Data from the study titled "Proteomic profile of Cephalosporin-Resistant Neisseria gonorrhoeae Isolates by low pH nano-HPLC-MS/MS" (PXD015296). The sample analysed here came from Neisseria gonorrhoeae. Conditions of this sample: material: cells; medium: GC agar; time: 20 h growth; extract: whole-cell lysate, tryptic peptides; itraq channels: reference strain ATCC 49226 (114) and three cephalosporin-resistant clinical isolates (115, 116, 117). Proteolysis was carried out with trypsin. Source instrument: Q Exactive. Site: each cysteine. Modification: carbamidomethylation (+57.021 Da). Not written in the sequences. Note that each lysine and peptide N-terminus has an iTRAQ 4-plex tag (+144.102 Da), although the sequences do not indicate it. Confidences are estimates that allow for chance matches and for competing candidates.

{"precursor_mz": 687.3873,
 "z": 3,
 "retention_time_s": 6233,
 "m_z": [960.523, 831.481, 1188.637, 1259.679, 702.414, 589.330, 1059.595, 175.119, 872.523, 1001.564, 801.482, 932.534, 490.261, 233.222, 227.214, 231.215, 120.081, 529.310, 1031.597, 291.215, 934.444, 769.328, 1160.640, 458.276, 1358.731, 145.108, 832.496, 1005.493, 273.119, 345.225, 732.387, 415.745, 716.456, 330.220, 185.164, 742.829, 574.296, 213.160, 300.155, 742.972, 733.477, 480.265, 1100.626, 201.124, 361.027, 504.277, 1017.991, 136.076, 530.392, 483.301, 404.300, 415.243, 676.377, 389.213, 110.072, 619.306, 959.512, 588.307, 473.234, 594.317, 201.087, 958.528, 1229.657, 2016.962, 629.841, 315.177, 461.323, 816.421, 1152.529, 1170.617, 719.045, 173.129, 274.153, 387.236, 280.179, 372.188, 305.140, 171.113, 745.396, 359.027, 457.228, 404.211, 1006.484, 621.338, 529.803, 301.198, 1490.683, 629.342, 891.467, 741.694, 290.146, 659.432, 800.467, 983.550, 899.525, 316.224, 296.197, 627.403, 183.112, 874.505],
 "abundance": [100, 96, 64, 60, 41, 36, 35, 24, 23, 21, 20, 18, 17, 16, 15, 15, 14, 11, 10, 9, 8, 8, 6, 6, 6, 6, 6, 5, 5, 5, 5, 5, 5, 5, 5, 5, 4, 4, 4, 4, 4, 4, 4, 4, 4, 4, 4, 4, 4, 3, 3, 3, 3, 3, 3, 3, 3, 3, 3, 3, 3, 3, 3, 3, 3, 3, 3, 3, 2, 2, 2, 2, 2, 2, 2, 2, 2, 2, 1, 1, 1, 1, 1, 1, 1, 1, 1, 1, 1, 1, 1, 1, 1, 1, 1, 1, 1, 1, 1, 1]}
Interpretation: LKEGDEVEAVIVTVDR
Chance of being right: 99%
Runners-up: none
PTMs: only the fixed ones | Formula: C84[13C]6H154N22[15N]2O30 | Theoretical neutral mass: 2059.1405 Da | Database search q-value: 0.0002 | Measured neutral mass: 2059.140 Da | Order not fixed by the main ion series: L1-K2
What each peak is:
175.119  y1
290.146  y2
389.213  y3
490.261  y4
589.330  y5
702.414  y6
801.482  y7
872.523  y8
1001.564  y9
1100.626  y10
530.392  b2
659.432  b3
330.220  b3^2
716.456  b4
831.481  b5
960.523  b6
1059.595  b7
1188.637  b8
1259.679  b9
1358.731  b10
273.119  y2-17
372.188  y3-17
473.234  y4-17
983.550  y9-18
1170.617  b8-18
621.338  b9-18^2
932.534  a6
1031.597  a7
1160.640  a8
171.113  internal-AV
173.129  internal-VT-28
183.112  internal-VT-18
185.164  internal-VI-28
201.087  internal-EA
201.124  internal-VT
213.160  internal-VI
300.155  internal-VEA
574.296  internal-KEGD
145.108  whole tag